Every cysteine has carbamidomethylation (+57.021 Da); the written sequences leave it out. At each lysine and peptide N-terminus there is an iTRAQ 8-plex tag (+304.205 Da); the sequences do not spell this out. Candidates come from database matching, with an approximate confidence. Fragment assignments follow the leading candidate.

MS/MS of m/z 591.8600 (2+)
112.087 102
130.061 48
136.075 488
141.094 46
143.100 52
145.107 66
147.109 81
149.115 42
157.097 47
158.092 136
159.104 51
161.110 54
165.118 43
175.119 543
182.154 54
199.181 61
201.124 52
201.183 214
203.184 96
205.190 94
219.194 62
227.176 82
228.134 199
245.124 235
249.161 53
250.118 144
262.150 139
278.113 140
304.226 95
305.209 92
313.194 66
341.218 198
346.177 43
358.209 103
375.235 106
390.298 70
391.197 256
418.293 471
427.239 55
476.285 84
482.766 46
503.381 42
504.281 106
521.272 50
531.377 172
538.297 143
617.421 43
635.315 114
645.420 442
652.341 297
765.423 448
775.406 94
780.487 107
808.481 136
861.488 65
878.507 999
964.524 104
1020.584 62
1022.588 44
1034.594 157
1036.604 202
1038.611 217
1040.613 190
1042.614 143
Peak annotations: imm(R-NH3) 112.087 | imm(Y) 136.075 | y1-NH3 158.092 | y1 175.119 | internal LS 201.124 | internal LN 228.134 | y2-NH3 245.124 | internal NY-CO 250.118 | y2 262.150 | internal NY 278.113 | cleaved tag 305.209 | y3-NH3 358.209 | y3 375.235 | a1 390.298 | internal LNY 391.197 | b1 418.293 | a2 503.381 | internal LNYL 504.281 | y4-NH3 521.272 | b2 531.377 | y4 538.297 | a3 617.421 | y5-NH3 635.315 | b3 645.420 | y5 652.341 | y6 765.423 | a4 780.487 | b4 808.481
First choice: LLNYLSR
Probability correct: 0.50
Other possibilities: LINYISR, 0.50
These differ only by I and L, which have the same mass.

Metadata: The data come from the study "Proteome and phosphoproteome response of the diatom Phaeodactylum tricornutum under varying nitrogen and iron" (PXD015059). The sample derives from Phaeodactylum tricornutum. Experimental condition: material: cells. Digestion was done with trypsin. Source instrument: LTQ Orbitrap Velos.